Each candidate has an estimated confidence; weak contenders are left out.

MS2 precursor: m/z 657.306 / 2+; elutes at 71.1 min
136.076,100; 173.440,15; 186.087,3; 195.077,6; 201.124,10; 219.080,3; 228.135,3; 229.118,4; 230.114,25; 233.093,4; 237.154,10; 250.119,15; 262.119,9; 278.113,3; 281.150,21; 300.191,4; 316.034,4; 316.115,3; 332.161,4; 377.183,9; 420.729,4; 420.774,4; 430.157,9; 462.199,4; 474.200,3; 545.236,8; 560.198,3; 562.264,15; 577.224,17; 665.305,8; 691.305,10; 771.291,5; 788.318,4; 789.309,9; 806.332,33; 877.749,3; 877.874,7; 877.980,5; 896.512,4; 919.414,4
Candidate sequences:
1. TQFNAEDINYV [0.99]
Modifications: none
Elemental formula: C58H84N14O21
Monoisotopic mass: 1312.5935 Da
Matched intensity: 73%
Bonds covered: 7 of 10
Species: Homo sapiens
Neutral mass: 1312.597 Da
Stretches of unproven order: T1-Q2, N4-A5, Y10-V11
Fragment assignments:
281.150  y2
230.114  b2
377.183  b3
562.264  b5
691.305  b6
806.332  b7
919.414  b8
474.200  b4-NH3
545.236  b5-NH3
788.318  b7-H2O
789.309  b7-NH3
186.087  int. NA
201.124  int. DI-CO
228.135  int. IN
229.118  int. DI
250.119  int. NY-CO
262.119  int. FN
278.113  int. NY
316.115  int. AED
430.157  int. NAED
462.199  int. FNAE
136.076  Imm-Y

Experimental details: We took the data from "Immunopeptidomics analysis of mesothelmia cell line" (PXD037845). Sample: Homo sapiens. No protease step here; the peptides were measured undigested. Note that the instrument was Orbitrap Fusion.